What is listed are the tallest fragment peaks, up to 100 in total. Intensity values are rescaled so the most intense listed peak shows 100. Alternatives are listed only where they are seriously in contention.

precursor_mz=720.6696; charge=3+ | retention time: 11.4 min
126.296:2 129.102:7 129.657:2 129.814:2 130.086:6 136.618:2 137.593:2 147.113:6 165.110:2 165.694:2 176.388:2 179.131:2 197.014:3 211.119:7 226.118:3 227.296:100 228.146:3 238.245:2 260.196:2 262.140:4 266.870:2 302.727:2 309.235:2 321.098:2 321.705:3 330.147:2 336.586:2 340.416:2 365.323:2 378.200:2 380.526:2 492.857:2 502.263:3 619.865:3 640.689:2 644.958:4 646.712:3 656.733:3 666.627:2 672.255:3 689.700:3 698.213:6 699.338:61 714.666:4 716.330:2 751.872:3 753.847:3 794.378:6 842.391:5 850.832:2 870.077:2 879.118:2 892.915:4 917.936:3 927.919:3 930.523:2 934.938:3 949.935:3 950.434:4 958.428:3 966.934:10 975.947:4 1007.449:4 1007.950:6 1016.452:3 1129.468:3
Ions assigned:
mz,ion
147.113,y1 +K
262.140,y2 +D
502.263,y8²⁺
966.934,y16²⁺
644.958,y16³⁺
228.146,b2 +AR
794.378,b7
842.391,b14²⁺
892.915,b15²⁺ +T
949.935,b16²⁺ +N
1007.449,b17²⁺ +D
129.102,y1-H2O
130.086,y1-NH3
934.938,y16-CH4SO²⁺
958.428,y16-NH3²⁺
211.119,b2-NH3
699.338,parent-CH4SO³⁺
714.666,parent-H2O³⁺
950.434,b16²⁺ 13C
1007.950,b17²⁺ 13C
Ranking:
1) ARPPQEDM[Oxidation]TDREQLTNDK: 0.90
Mods: oxidation on M8
Formula: C86H142N28O35S
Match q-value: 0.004
Observed mass: 2158.987 Da
Order not fixed by the main ion series: A1-R2, P3-D7, M8-D10, R11-L14

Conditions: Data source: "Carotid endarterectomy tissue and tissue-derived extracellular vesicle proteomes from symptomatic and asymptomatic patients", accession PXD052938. Biological source: Homo sapiens. Digestion was done with trypsin. Peptides were fragmented with HCD and the spectra were recorded on Orbitrap Exploris 480.